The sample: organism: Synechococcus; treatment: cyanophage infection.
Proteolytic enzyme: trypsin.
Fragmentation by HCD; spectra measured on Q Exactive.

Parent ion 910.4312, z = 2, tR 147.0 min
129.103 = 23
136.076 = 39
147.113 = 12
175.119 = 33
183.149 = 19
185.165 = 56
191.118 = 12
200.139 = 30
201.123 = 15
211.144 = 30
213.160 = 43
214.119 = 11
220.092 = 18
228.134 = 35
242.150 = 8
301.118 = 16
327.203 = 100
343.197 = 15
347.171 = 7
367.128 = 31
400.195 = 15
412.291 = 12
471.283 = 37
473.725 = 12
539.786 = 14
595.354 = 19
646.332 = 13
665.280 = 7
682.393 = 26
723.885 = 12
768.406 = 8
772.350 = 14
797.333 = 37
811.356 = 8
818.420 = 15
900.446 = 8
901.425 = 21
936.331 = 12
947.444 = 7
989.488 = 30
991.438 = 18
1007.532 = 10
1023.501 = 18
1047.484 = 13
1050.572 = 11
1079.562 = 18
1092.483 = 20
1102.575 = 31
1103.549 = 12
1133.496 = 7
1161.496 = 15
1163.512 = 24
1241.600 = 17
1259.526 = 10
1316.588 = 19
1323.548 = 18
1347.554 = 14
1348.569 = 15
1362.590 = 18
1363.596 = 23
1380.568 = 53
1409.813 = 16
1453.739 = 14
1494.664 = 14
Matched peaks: 220.092 y2 | 367.128 y3 | 991.438 y9 | 1092.483 y10 | 1163.512 y11 | 1323.548 y12 | 1380.568 y13 | 213.160 b2 | 327.203 b3 | 1023.501 b10 | 1453.739 b14 | 185.165 a2 | 901.425 p-H2O++
Best hit: LVNLGC[+57.0215]ATGHPSFVM[+15.9949]SN
Confidence: almost certain
PTMs: carbamidomethylation on C6 and oxidation on M15
Elemental formula: C77H122N22O25S2
Calculated mass: 1818.8393 Da
Bonds covered: 10 of 16
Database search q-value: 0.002
Precursor neutral mass: 1818.848 Da
Residues whose order the peaks leave open: L1-V2, G9-H10, P11-V14, S16-N17